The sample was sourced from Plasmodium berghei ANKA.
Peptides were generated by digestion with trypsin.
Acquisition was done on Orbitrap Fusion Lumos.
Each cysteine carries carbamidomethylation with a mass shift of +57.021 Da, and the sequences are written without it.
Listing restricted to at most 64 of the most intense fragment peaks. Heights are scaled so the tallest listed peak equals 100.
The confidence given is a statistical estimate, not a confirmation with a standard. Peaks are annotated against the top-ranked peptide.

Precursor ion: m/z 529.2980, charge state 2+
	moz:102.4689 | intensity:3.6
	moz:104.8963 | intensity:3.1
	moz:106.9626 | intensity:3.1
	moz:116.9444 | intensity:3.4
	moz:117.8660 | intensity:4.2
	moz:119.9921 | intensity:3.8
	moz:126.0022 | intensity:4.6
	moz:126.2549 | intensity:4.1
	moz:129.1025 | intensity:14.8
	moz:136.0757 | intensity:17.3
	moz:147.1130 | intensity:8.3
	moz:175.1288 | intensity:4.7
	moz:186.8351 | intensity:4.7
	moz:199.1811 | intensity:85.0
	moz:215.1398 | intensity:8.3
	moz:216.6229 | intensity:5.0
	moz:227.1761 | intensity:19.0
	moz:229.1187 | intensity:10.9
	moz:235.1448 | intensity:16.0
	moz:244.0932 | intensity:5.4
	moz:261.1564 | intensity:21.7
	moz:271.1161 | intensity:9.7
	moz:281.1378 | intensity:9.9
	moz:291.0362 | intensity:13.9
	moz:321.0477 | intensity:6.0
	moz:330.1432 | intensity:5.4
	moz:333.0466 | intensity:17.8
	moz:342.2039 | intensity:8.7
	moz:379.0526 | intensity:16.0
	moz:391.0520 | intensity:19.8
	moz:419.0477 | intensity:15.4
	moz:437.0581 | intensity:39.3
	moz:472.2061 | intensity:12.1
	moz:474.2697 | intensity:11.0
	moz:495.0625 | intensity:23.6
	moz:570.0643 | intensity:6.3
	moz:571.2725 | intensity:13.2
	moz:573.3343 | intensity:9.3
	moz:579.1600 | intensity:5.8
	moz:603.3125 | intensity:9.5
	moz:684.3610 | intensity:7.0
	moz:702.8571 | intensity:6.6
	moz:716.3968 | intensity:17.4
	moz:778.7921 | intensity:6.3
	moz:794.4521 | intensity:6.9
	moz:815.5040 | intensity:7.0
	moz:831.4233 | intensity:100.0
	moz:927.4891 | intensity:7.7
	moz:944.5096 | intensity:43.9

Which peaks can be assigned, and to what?
147.1130 y1; 261.1564 y2; 474.2697 y4; 603.3125 y5; 716.3968 y6; 831.4233 y7; 944.5096 y8; 227.1761 b2; 342.2039 b3; 129.1025 y1-18; 927.4891 y8-17; 199.1811 a2; 229.1187 int(LD); 244.0932 int(EN); 472.2061 int(DLEN)

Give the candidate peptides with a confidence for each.
ILDLENVNK
P(correct): 0.99
Other contenders: none

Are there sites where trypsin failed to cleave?
Zero missed sites.

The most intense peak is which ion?
m/z 831.4233 is y7: the last 7 residues (DLENVNK), charge 1+.

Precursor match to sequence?
That is an error of -0.1 ppm, since the calculated m/z is 529.2980.